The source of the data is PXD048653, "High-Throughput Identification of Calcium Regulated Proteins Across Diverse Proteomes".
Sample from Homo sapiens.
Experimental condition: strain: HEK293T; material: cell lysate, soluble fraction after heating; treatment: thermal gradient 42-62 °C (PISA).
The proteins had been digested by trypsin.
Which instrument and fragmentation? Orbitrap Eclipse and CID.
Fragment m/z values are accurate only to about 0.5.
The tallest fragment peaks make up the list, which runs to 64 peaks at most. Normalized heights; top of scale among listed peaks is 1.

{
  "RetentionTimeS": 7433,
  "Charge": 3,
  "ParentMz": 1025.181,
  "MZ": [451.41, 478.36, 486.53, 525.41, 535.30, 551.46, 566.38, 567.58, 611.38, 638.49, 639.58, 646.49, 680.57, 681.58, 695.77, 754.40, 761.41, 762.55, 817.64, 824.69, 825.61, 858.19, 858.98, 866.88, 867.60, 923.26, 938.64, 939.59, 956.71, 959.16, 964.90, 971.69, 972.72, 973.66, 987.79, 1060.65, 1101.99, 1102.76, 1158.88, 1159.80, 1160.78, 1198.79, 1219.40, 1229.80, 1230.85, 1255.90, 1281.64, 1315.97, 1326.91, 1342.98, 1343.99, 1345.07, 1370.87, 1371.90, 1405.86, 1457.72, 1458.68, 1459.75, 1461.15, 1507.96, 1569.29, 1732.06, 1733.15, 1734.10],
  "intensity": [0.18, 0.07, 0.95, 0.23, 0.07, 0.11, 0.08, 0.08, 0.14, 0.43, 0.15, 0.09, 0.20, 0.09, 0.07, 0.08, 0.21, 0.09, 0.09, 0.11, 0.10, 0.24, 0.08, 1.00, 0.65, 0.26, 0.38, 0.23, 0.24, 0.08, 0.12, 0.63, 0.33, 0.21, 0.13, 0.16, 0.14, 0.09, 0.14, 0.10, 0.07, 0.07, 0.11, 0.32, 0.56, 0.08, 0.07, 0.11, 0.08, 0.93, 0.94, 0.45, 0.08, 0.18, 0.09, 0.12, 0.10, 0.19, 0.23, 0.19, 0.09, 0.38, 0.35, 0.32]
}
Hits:
1. [TMTpro]-GYIWNYGAIPQTW[Trp->Kynurenin]EDPGHNDK[TMTpro] [more likely than not, 80%]
Peak annotations: 451.41: y1 | 486.53: y6^2 | 525.41: b2 | 551.46: b6^2 | 566.38: y2 | 638.49: b3 | 639.58: b3 M+1 | 680.57: y3 | 681.58: y3 M+1 | 817.64: y4 | 824.69: b4 | 866.88: y12^2 | 923.26: y13^2 | 938.64: b5 | 939.59: b5 M+1 | 971.69: y6 | 972.72: y6 M+1 | 1158.88: b7 | 1159.80: b7 M+1 | 1198.79: y8-NH3 | 1229.80: b8 | 1342.98: b9 | 1343.99: b9 M+1 | 1405.86: y9 | 1732.06: y12 | 1733.15: y12 M+1